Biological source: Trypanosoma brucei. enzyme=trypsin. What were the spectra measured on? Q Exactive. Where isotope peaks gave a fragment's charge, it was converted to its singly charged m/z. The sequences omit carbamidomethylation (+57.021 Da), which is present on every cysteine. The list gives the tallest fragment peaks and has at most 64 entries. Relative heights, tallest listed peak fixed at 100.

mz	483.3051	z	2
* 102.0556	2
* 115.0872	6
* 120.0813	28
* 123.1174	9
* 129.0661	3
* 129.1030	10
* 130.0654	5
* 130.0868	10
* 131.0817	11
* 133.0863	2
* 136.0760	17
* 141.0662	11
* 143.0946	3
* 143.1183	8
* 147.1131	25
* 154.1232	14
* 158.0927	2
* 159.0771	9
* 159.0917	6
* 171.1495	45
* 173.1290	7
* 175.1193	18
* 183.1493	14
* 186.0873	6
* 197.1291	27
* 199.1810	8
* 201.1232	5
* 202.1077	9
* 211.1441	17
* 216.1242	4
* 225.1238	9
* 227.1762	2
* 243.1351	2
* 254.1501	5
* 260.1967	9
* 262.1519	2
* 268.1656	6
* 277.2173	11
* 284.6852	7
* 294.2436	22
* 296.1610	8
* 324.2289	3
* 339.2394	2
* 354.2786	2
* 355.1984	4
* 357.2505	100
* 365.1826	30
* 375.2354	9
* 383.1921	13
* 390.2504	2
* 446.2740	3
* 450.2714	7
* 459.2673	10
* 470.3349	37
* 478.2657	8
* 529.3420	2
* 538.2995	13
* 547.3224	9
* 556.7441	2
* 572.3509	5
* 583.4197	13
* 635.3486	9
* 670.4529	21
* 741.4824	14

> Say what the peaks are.
y(1) +K = 147.1131, y(2) +L = 260.1967, y(3) +P = 357.2505, y(4) +L = 470.3349, y(5) +L = 583.4197, y(6) +S = 670.4529, y(7) +A = 741.4824, b(2) +[Gln->pyro-Glu]-QL = 225.1238, b(3) +A = 296.1610, b(4) +S = 383.1921, y(1)-H2O = 129.1030, y(1)-NH3 = 130.0868, y(3)-H2O = 339.2394, b(4)-H2O = 365.1826, b(5)-H2O = 478.2657, a(2) = 197.1291, a(3) = 268.1656, a(4) = 355.1984, internal AS-CO = 131.0817, internal AS-H2O = 141.0662, internal AS = 159.0771, internal SL-CO = 173.1290, internal LP-CO = 183.1493, internal LL-CO = 199.1810, internal SL = 201.1232, internal LP = 211.1441, internal LL = 227.1762, internal LLP = 324.2289

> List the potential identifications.
* [Gln->pyro-Glu]-QLASLLPLK	99%

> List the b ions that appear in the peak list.
b2, b3 and b4.

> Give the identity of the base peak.
m/z 357.2505 represents y(3), namely the last 3 residues (PLK), charge 1+.

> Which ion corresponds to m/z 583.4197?
mz=583.4197; ion=y(5); description=the last 5 residues (LLPLK), charge 1+